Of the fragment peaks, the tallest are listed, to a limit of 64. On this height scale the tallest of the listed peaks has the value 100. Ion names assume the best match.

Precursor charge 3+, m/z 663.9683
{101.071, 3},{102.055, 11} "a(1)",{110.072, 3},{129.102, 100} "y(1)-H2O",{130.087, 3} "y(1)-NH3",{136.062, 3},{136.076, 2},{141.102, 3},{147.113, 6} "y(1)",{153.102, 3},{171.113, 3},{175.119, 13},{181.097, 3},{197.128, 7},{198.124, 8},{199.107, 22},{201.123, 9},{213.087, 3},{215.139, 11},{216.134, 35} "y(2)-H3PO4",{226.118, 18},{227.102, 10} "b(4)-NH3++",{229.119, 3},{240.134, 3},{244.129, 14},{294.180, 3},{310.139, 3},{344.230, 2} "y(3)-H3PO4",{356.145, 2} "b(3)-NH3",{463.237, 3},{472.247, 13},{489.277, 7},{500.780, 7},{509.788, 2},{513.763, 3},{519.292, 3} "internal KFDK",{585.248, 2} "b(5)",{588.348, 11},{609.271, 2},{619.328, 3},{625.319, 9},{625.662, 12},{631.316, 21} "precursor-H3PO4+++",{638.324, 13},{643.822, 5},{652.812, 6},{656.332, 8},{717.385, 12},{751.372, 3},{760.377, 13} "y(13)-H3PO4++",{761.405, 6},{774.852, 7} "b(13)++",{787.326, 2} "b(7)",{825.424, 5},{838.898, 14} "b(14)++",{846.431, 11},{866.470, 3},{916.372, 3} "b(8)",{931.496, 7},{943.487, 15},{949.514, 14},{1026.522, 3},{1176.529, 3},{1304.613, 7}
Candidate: [Acetyl]-SDKPDMAEIEKFDKS[Phospho]K, probability 0.90
Mods: acetylation on the N-terminus and phosphorylation on S15; Share of listed intensity explained: 42%; Bonds covered: 6 of 15; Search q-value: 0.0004; Order not fixed by the main ion series: S1-D5, M6-A7, I9-D13

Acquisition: Species sampled: Homo sapiens. Recorded for this sample: health: multiple myeloma; strain: AMO-1; extract: phosphopeptide enrichment (Fe3+-IMAC). Digestion was done with trypsin. Data were collected with HCD fragmentation on Q Exactive Plus.